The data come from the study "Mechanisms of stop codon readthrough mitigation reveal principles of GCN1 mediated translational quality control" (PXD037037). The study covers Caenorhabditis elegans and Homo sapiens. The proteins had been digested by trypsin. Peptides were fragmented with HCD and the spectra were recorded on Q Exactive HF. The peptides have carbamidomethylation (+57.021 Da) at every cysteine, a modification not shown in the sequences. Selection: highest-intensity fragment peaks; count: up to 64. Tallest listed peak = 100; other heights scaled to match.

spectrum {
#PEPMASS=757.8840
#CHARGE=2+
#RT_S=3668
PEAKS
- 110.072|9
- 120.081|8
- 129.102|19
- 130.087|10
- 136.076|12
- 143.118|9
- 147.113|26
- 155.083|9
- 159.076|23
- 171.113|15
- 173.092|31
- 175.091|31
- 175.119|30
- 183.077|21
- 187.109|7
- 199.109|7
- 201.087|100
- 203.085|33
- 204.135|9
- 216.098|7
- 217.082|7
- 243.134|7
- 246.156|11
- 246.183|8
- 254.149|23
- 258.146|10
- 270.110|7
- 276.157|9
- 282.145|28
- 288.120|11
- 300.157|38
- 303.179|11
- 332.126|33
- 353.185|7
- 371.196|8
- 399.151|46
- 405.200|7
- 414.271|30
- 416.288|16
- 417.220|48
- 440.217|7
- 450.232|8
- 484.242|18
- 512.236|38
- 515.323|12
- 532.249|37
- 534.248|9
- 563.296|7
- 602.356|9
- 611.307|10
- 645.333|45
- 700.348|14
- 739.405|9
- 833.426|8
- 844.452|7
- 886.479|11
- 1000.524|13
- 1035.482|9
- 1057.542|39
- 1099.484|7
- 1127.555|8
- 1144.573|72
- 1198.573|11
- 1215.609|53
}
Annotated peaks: {"y1": 175.119, "y2": 303.179, "y3": 417.220, "y4": 532.249, "y5": 645.333, "y7": 886.479, "y8": 1000.524, "y9": 1057.542, "y10": 1144.573, "y11": 1215.609, "b2": 201.087, "b3": 300.157, "b4": 371.196, "y10-NH3": 1127.555, "y11-NH3": 1198.573, "b2-H2O": 183.077, "b3-H2O": 282.145, "b4-H2O": 353.185, "b5-H2O": 440.217, "a2": 173.092, "internal AV-CO": 143.118, "internal AS": 159.076, "internal AV": 171.113, "internal ASG": 216.098, "internal VAS": 258.146}
Best match: EAVASGNQLLDNQR [99%]
Modifications: none | Chemical formula: C61H103N21O24 | Theoretical neutral mass: 1513.7485 Da | Intensity explained: 55% | Backbone bonds with an ion: 11 of 13 | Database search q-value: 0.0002 | Organism: Caenorhabditis elegans | Observed mass: 1513.753 Da | Residues the ladder does not order: E1-A2, Q8-L9